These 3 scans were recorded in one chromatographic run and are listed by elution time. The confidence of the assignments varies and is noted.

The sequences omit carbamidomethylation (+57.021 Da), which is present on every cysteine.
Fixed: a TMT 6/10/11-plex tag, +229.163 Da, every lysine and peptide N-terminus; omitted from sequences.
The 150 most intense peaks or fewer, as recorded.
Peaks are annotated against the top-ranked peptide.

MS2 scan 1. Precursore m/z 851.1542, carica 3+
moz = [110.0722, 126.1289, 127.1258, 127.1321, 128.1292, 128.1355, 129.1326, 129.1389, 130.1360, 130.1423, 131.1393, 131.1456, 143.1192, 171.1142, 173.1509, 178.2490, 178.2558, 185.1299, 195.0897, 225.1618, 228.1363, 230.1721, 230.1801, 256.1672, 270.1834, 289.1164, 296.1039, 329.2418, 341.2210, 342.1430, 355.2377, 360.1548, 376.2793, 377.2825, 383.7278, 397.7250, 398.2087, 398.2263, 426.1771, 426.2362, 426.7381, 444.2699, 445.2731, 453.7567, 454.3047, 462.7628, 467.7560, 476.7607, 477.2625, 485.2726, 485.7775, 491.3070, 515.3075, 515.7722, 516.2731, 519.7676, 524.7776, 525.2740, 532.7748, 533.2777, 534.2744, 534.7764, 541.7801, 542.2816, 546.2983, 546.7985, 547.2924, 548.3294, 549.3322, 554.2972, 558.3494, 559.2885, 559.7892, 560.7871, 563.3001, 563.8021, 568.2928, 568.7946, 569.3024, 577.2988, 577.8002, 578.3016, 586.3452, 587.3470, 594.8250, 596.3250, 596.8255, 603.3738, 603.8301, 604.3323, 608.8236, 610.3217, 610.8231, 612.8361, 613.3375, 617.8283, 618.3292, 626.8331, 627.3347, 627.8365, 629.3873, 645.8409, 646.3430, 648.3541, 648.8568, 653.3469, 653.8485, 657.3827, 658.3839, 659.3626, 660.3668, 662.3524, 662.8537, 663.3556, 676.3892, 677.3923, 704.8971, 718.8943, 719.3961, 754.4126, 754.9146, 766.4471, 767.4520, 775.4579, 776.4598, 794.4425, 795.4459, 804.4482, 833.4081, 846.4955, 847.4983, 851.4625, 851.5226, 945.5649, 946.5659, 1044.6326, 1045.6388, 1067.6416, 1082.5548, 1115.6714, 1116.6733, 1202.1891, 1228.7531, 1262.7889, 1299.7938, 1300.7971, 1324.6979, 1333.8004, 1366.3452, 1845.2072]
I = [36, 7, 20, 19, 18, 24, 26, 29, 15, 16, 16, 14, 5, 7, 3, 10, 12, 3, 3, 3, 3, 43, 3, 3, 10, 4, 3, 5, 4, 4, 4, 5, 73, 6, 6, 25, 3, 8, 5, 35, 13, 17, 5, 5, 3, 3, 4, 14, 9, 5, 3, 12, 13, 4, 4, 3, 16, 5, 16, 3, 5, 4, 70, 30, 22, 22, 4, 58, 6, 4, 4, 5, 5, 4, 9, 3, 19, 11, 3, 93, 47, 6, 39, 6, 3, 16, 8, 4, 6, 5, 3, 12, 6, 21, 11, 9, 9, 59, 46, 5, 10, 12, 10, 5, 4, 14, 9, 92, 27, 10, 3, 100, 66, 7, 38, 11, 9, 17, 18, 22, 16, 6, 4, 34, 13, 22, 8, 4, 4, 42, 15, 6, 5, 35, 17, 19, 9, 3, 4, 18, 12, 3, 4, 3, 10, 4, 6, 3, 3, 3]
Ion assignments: none made
What it could be: none found

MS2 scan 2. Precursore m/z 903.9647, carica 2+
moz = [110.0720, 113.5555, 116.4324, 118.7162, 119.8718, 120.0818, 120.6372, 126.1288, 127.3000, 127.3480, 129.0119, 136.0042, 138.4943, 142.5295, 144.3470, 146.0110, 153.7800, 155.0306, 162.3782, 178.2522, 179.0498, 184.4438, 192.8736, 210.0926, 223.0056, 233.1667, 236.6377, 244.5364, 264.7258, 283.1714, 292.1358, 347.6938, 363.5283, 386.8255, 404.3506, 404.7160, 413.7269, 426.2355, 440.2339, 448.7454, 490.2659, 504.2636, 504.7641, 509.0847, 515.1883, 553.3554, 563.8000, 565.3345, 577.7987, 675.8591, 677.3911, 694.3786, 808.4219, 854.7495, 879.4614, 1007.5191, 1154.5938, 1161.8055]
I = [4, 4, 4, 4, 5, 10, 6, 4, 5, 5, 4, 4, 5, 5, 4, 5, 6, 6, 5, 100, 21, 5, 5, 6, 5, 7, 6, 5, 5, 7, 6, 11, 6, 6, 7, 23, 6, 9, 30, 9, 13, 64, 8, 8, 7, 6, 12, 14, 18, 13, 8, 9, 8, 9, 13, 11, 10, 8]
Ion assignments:
179.0498 → y1+
292.1358 → y2+
565.3345 → b3+
694.3786 → b4+
808.4219 → b5+
879.4614 → b6+
440.2339 → b6++
1007.5191 → b7+
504.2636 → b7++
1154.5938 → b8+
577.7987 → b8++
675.8591 → b10-H2O++
110.0720 → immonium H
120.0818 → immonium F
126.1288 → reporter
504.7641 → b7++ isotope
What it could be:
1. TPHENAQFLTFIC, 80%
2. TPHENAQFLTFLC, 15%

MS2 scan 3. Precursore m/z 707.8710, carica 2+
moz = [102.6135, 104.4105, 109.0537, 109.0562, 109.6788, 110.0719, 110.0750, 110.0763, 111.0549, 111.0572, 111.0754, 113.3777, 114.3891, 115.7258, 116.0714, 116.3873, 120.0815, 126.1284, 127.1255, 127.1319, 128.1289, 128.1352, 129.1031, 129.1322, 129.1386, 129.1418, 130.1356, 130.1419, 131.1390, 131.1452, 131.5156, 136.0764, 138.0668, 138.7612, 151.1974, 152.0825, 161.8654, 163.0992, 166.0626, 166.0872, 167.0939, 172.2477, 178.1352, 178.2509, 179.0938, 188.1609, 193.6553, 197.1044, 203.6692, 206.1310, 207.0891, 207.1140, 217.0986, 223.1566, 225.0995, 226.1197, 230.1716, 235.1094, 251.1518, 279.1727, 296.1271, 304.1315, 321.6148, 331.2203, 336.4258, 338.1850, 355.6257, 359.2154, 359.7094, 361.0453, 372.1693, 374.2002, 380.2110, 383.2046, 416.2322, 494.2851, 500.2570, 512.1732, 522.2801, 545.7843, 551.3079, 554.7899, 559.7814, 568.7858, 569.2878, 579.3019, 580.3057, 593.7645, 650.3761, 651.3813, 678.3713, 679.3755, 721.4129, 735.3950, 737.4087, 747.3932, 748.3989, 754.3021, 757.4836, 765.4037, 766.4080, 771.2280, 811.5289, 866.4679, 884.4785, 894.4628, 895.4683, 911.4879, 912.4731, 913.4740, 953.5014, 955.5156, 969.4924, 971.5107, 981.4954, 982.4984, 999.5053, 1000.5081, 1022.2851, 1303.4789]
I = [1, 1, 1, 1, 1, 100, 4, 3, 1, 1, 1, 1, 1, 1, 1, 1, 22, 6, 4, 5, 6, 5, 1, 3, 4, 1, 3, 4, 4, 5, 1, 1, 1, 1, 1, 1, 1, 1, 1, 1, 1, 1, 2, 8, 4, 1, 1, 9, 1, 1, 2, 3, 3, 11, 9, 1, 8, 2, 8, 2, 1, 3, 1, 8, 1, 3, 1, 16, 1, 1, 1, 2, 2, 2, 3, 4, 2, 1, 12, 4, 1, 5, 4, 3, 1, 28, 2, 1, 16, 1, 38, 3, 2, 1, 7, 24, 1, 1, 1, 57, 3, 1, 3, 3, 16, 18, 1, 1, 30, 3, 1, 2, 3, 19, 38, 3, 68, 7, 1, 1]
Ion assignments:
166.0872 → y1+
279.1727 → y2+
416.2322 → y3+
359.2154 → b1+
522.2801 → b2+
579.3019 → b3+
678.3713 → b4+
765.4037 → b5+
912.4731 → b6+
999.5053 → b7+
568.7858 → b8++
747.3932 → b5-H2O+
894.4628 → b6-H2O+
981.4954 → b7-H2O+
559.7814 → b8-H2O++
331.2203 → a1+
494.2851 → a2+
551.3079 → a3+
650.3761 → a4+
737.4087 → a5+
884.4785 → a6+
971.5107 → a7+
197.1044 → int. SH-CO
207.0891 → int. SH-H2O
207.1140 → int. SF-CO
217.0986 → int. SF-H2O
223.1566 → int. HL-CO
225.0995 → int. SH
235.1094 → int. SF
251.1518 → int. HL
338.1850 → int. SHL
372.1693 → int. FSH
110.0719 → immonium H
120.0815 → immonium F
136.0764 → immonium Y
230.1716 → cleaved tag
126.1284 → reporter
127.1255 → reporter
127.1319 → reporter
128.1289 → reporter
128.1352 → reporter
129.1322 → reporter
129.1386 → reporter
129.1418 → reporter
130.1356 → reporter
130.1419 → reporter
131.1390 → reporter
131.1452 → reporter
569.2878 → b8++ isotope
580.3057 → b3+ isotope
651.3813 → a4+ isotope
679.3755 → b4+ isotope
748.3989 → b5-H2O+ isotope
766.4080 → b5+ isotope
895.4683 → b6-H2O+ isotope
913.4740 → b6+ isotope
982.4984 → b7-H2O+ isotope
1000.5081 → b7+ isotope
What it could be:
1. EYGVSFSHLF, 99%
Precursor error: +10.1 ppm
Bond coverage: 9 of 9
Specificity: one end was not made by the enzyme
Residues the ladder does not order: none

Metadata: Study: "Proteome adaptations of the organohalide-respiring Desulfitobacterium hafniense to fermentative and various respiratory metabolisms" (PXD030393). The sample is from Desulfitobacterium hafniense DCB-2. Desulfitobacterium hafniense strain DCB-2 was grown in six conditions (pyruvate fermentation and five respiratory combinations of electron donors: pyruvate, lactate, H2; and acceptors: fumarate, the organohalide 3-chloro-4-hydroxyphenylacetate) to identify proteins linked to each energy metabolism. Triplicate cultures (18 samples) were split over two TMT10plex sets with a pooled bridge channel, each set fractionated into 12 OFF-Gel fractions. Peptides were generated by digestion with trypsin. Note that the data were acquired on Orbitrap Fusion Lumos with HCD fragmentation.